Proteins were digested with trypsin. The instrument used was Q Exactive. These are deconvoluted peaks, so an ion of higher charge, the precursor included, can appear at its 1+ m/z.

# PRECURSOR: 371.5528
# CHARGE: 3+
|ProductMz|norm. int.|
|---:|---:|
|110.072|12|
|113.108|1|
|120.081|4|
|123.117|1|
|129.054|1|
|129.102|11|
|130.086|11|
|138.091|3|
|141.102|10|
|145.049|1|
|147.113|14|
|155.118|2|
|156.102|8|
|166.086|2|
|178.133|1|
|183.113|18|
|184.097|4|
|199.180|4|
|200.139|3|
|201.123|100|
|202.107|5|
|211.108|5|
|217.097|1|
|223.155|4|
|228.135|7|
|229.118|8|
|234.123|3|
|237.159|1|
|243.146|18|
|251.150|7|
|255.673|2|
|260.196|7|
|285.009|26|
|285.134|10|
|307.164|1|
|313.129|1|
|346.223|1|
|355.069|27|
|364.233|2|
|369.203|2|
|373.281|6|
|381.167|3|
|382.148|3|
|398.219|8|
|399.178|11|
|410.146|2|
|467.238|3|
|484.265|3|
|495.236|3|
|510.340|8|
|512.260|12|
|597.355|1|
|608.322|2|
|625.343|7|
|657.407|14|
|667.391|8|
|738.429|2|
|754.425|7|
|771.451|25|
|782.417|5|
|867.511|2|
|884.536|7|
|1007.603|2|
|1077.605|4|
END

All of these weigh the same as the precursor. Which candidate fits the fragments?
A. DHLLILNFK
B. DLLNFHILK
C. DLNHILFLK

Choose B, DLLNFHILK. Looking at matched b and y ions, we get 1 for A, 9 for B and 4 for C.

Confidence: very strong
Marked peaks: 147.113 is y1, 260.196 is y2, 373.281 is y3, 510.340 is y4, 255.673 is y4++, 657.407 is y5, 771.451 is y6, 884.536 is y7, 229.118 is b2, 129.102 is y1-H2O, 130.086 is y1-NH3, 754.425 is y6-NH3, 867.511 is y7-NH3, 211.108 is b2-H2O, 201.123 is a2, 200.139 is LN-CO internal, 223.155 is HI-CO internal, 228.135 is LN internal, 251.150 is HI internal, 285.134 is FH internal, 364.233 is HIL internal, 398.219 is FHI internal, 399.178 is NFH internal, 512.260 is LNFH internal, 110.072 is imm H, 120.081 is imm F